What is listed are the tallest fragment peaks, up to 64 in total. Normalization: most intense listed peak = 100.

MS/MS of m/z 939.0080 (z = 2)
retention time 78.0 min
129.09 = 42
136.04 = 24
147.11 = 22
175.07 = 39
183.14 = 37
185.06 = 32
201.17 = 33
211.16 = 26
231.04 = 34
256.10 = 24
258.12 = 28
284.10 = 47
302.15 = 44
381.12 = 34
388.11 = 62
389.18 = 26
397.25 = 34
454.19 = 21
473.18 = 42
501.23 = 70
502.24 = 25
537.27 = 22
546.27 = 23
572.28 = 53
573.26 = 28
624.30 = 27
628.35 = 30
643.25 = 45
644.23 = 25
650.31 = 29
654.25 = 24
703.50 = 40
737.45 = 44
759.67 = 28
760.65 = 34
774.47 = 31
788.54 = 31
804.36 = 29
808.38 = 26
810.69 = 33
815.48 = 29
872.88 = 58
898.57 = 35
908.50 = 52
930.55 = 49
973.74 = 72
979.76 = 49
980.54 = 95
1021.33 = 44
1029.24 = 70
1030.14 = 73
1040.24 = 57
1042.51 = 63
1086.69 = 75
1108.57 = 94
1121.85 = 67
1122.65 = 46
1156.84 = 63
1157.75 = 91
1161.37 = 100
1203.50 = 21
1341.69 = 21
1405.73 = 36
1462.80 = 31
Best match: SLTLGPSLSLGNISGVSM[Oxidation]K, almost certain, 99%
Monoisotopic mass: 1875.9976 Da
Precursor error: +2.1 ppm
Share of listed intensity explained: 26%
Cleavages seen: 11 of 18
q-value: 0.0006
From protein: Protein cordon-bleu (Cobl, Q5NBX1)
Location: 301-319
Ions assigned:
* 129.09 = y1-H2O
* 147.11 = y1
* 183.14 = b2-H2O
* 201.17 = b2
* 284.10 = b3-H2O
* 302.15 = b3
* 381.12 = y3
* 397.25 = b4-H2O
* 454.19 = b5-H2O
* 537.27 = y5
* 624.30 = y6
* 628.35 = a7
* 703.50 = y14(2+)
* 737.45 = y7
* 788.54 = y16(2+)
* 908.50 = y9
* 1108.57 = y11
* 1405.73 = y14
* 1462.80 = y15

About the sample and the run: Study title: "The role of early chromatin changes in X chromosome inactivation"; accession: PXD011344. Origin (species): Mus musculus. The sample: strain: TX1072 female embryonic stem cell line or derived clone; material: embryonic stem cell nuclear extract; extract: anti-FLAG immunoprecipitation, on-bead digest. Proteolysis: trypsin. Instrument: Orbitrap Fusion; fragmentation: HCD. Fragment masses are of low resolution, good to about 0.5 m/z.